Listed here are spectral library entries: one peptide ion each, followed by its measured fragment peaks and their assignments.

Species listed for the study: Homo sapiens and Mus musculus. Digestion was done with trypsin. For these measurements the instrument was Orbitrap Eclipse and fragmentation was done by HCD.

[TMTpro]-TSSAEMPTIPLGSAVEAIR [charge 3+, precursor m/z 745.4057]
120.081 3
136.076 3
171.113 8 LG internal
175.119 14 y1
181.097 22 PT-H2O internal
181.475 19
181.481 4
183.149 14 IP-CO internal
199.108 9 PT internal
201.087 2 AE internal
211.144 5 IP internal
230.170 2
233.180 3
266.187 2
268.166 5 PLG internal
271.177 2 y2-NH3
284.197 2
286.119 4
294.181 3 y5²⁺
305.215 5 whole tag
312.138 5
314.114 2
317.180 2
355.198 3 PLGS internal
359.240 10 y3
406.263 7 b1
408.225 3
426.235 5 PLGSA internal
451.320 6
488.283 3 y4
493.295 4 b2
497.309 2
525.304 4 PLGSAV internal
562.316 8 b3-H2O
580.327 13 b3
580.362 2
587.352 3 y5
623.369 4 a4
633.353 3 b4-H2O
651.364 24 b4
654.346 2
658.388 4 y6
682.374 4
709.405 2
725.384 4
752.411 10 a5
762.395 2 b5-H2O
779.405 3
780.406 98 b5
802.442 30 y8
836.447 4
883.451 8 a6
893.436 3 b6-H2O
911.446 46 b6
915.526 17 y9
935.516 3
994.568 7 y10-H2O
1012.578 100 y10
1065.524 2
1091.536 9 b8-H2O
1109.547 6 b8
1125.662 4 y11
1226.710 3 y12
1323.762 7 y13
Reliability: secure